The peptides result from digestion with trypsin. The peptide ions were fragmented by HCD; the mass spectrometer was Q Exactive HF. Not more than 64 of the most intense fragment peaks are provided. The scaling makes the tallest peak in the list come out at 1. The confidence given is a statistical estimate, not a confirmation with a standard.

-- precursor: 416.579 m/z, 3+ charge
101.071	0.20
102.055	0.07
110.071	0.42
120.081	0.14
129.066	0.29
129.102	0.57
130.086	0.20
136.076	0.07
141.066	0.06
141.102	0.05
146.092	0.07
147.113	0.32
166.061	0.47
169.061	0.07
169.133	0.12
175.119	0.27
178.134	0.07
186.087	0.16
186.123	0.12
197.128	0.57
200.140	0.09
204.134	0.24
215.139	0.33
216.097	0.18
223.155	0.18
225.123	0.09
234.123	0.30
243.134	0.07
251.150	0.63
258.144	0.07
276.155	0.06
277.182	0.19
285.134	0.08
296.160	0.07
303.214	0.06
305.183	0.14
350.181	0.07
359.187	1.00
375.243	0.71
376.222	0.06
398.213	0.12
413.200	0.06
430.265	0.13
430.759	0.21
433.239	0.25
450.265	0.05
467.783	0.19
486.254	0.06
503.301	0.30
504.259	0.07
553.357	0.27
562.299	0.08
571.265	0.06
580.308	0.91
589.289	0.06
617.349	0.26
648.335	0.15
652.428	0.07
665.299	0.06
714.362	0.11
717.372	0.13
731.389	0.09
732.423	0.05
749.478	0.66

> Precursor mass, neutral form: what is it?
With 1.00728 as the proton mass, (m/z − 1.00728) × 3 = 1246.715 Da.

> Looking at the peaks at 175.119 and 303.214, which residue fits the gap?
With a residue mass of 128.095, lysine (K) matches the gap of 128.095.

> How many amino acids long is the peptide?
The peptide is 11 residues long.

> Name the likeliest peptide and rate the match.
ELAGQPVHLKR (0.99)

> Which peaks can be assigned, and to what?
101.071  imm(Q)
102.055  a1
110.071  imm(H)
175.119  y1
200.140  y3-17^2
215.139  a2
225.123  b2-18
243.134  b2
277.182  y4^2
296.160  b3-18
303.214  y2
375.243  y6^2
430.759  y7-17^2
467.783  y8^2
503.301  y9^2
553.357  y4
652.428  y5
749.478  y6
Probable second peptide in the scan: IHFGATGK/2 at m/z 415.73, with y1 147.113, y2 204.134, b2 251.150, y3 305.183, y4 376.222, y5 433.239, y6 580.308, y7 717.372